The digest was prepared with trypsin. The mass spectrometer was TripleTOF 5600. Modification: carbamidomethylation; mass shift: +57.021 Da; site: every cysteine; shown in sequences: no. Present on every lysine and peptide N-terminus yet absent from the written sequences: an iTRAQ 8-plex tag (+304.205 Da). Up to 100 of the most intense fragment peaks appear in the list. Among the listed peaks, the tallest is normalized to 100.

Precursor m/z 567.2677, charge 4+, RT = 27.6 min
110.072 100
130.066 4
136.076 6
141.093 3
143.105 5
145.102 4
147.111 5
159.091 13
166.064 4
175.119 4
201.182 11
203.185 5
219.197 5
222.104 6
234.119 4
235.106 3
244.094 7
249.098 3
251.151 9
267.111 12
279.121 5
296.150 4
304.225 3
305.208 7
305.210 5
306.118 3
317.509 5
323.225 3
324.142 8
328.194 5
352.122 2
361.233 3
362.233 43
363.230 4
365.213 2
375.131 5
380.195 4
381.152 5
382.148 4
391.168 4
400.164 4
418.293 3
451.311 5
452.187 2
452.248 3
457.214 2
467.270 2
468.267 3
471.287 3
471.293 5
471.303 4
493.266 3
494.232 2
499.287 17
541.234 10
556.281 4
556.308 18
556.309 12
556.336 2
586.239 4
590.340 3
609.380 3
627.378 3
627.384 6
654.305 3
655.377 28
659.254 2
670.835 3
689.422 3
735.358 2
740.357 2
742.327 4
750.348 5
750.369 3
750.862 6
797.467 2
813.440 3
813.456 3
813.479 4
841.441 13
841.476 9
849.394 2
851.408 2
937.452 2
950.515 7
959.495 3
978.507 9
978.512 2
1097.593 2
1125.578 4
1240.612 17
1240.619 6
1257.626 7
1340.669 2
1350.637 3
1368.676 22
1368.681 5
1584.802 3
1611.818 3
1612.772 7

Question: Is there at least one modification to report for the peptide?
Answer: No, none to report.

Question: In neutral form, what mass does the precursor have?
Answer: 2265.042 Da, obtained as 4 × (m/z − 1.00728).

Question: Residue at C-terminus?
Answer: Alanine, symbol A.

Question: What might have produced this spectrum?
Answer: GHGVWHFDQMLLHEGGAA 0.99

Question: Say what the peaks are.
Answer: 110.072: imm. H, 159.091: imm. W, 251.151: int(LH), 296.150: int(WH-CO), 305.210: tag ion, 324.142: int(WH), 328.194: b4 2+, 362.233: b1, 375.131: int(DQM), 381.152: int(HEGG), 471.303: a2, 499.287: b2, 541.234: y6, 556.309: b3, 586.239: int(WHFD), 627.384: a4, 655.377: b4, 750.369: b10 2+, 841.476: b5, 978.512: b6, 1097.593: a7, 1125.578: b7, 1240.619: b8, 1340.669: a9, 1368.676: b9, 1584.802: a11, 1612.772: b11

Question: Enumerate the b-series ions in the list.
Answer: b1, b2, b3, b4, b5, b6, b7, b8, b9, b10 and b11.

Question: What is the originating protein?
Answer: Ferritin (Ahy_B07g088053, A0A444YDN1), residues 245 to 262.

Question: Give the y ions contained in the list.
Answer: y6.